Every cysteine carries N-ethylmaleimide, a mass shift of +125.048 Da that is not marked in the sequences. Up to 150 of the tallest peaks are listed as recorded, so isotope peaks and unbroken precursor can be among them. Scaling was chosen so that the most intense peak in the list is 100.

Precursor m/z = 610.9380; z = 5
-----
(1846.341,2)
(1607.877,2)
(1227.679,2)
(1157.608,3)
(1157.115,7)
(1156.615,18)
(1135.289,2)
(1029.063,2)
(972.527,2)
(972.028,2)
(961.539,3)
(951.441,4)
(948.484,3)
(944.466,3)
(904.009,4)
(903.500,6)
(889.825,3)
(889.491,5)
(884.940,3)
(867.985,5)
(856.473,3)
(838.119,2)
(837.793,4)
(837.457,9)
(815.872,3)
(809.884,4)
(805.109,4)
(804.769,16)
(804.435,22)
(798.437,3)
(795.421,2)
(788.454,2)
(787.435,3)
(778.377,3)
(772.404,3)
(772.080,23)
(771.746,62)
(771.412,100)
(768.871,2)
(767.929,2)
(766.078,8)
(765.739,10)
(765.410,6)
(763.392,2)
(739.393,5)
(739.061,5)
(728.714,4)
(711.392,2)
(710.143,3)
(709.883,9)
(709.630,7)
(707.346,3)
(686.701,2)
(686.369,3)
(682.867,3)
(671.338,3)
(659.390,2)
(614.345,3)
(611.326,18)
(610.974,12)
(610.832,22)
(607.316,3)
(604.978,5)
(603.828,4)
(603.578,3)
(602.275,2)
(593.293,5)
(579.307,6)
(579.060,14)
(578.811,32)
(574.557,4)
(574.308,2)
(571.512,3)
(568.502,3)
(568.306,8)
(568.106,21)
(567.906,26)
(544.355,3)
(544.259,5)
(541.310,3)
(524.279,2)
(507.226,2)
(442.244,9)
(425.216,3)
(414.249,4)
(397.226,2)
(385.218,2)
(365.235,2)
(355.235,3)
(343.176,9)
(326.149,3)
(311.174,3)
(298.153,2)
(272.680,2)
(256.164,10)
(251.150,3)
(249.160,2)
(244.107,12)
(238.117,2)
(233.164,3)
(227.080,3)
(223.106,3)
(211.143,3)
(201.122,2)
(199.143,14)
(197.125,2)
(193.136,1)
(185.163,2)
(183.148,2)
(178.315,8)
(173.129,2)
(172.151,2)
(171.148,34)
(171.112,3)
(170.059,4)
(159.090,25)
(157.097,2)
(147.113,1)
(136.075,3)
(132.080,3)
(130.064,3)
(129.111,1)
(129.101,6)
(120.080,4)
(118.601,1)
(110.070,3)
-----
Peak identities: {"147.113": "y1+ +K", "544.355": "y4+ +LQR", "272.680": "y4++", "659.390": "y5+ +D", "787.435": "y6+ +Q", "1227.679": "y11+", "614.345": "y11++", "682.867": "y12++ +H", "711.392": "y13++ +G", "767.929": "y14++ +I", "867.985": "y16++ +TV", "903.500": "y17++ +A", "972.028": "y18++ +H", "1029.063": "y19++ +N", "686.369": "y19+++", "739.061": "y21+++ +SA", "1156.615": "y22++ +P", "771.412": "y22+++", "804.435": "y23+++ +V", "837.457": "y24+++ +V", "889.491": "y26+++ +GV", "199.143": "b2+ +VV", "385.218": "b3+ +W", "442.244": "b4+ +G", "541.310": "b5+ +V", "129.101": "y1-H2O+", "414.249": "y3-NH3+", "171.148": "a2+", "157.097": "internal GV", "171.112": "internal IG", "173.129": "internal TV-CO", "201.122": "internal TV", "244.107": "internal WG", "256.164": "internal GVV", "343.176": "internal VWG", "355.235": "internal GVVV", "110.070": "immonium H", "159.090": "immonium W", "172.151": "a2+ 13C", "686.701": "y19+++ 13C", "739.393": "y21+++ 13C", "771.746": "y22+++ 13C", "772.080": "y22+++ 13C2", "804.769": "y23+++ 13C", "805.109": "y23+++ 13C2", "837.793": "y24+++ 13C", "889.825": "y26+++ 13C", "904.009": "y17++ 13C", "972.527": "y18++ 13C", "1157.115": "y22++ 13C", "1157.608": "y22++ 13C2"}
Leading candidate: VVWGVVVPSANHATVIGHGAQALQDLQRK, probability 99%
Matched intensity: 56%
Neutral mass: 3049.654 Da

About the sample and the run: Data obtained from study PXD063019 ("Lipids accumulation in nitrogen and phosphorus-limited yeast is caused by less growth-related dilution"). Species listed for the study: Yarrowia lipolytica and Rhodotorula toruloides. Recorded for this sample: strain: IFO0880; material: cells; method: label-free data-dependent acquisition, Orbitrap Fusion Lumos. The digest was prepared with trypsin. The method of fragmentation was HCD.